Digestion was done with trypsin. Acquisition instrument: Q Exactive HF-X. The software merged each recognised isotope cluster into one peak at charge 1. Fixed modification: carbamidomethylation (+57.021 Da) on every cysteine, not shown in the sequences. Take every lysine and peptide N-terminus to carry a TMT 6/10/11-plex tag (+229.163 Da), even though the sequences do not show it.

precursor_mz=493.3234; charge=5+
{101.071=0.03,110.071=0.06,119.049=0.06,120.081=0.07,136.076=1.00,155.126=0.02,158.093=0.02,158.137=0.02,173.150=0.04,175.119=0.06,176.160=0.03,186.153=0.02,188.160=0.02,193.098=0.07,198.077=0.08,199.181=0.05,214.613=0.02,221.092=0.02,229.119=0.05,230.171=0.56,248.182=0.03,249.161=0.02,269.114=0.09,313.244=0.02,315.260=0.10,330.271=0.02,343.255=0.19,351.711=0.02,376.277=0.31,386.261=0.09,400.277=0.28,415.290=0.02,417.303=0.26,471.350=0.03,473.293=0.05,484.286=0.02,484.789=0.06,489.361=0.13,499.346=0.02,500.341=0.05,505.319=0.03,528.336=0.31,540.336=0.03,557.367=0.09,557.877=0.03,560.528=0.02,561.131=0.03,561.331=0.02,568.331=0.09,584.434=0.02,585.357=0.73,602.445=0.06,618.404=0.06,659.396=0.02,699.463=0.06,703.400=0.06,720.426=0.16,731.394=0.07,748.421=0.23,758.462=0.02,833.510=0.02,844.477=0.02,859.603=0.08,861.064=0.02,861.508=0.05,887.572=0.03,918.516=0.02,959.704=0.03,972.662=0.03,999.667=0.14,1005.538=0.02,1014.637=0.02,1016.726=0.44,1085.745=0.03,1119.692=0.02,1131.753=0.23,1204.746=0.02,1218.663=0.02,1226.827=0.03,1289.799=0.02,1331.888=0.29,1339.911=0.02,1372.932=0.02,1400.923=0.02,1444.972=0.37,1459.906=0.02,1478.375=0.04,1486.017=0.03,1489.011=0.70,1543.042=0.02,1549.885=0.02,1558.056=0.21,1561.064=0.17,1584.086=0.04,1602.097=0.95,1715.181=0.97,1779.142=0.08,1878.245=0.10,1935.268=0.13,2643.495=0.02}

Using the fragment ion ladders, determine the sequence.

The precursor sits at m/z 493.3234 with charge 5+, so the neutral mass is 2461.581 Da.

y ladder from the C-terminus, baseline water + proton = 19.018:
y1 376.277: +357.259 = K(+229.16)
y2 489.361: +113.084 = L/I
y3 602.445: +113.084 = L/I
y4 959.704: +357.259 = K(+229.16)
y5 1016.726: +57.022 = G
y6 1131.753: +115.027 = D
y7 1489.011: +357.258 = K(+229.16)
y8 1602.097: +113.086 = L/I
y9 1715.181: +113.084 = L/I
y10 1878.245: +163.064 = Y
y11 1935.268: +57.023 = G
Final y -> MH+: 527.32 = a gap of unknown composition

In the b series, reading runs from the N-terminus and begins at a proton (1.007):
b1 343.255: +342.248 = L/I with the terminal +229.16
b2 400.277: +57.022 = G
b3 528.336: +128.059 = Q
b4 585.357: +57.021 = G
b5 748.421: +163.064 = Y
b6 861.508: +113.087 = L/I

The peptide matched here is IGQGYLIKDGKLIK; its mass is calculated as 2461.581 Da. The masses do not tell L from I, so that choice is not read from the ladders.

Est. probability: 99%
Ions assigned: 376.277: y(1), 489.361: y(2), 602.445: y(3), 959.704: y(4), 1016.726: y(5), 1131.753: y(6), 1489.011: y(7), 1602.097: y(8), 1715.181: y(9), 1878.245: y(10), 1935.268: y(11), 343.255: b(1), 400.277: b(2), 528.336: b(3), 585.357: b(4), 748.421: b(5), 861.508: b(6), 471.350: y(2)-H2O, 584.434: y(3)-H2O, 1584.086: y(8)-H2O, 568.331: b(4)-NH3, 731.394: b(5)-NH3, 844.477: b(6)-NH3, 315.260: a(1), 500.341: a(3), 720.426: a(5), 833.510: a(6), 193.098: internal GY-CO, 221.092: internal GY, 415.290: internal GK, 473.293: internal KD, 699.463: internal LIKD, 887.572: internal KDGK, 101.071: Imm-Q, 136.076: Imm-Y, 230.171: tag ion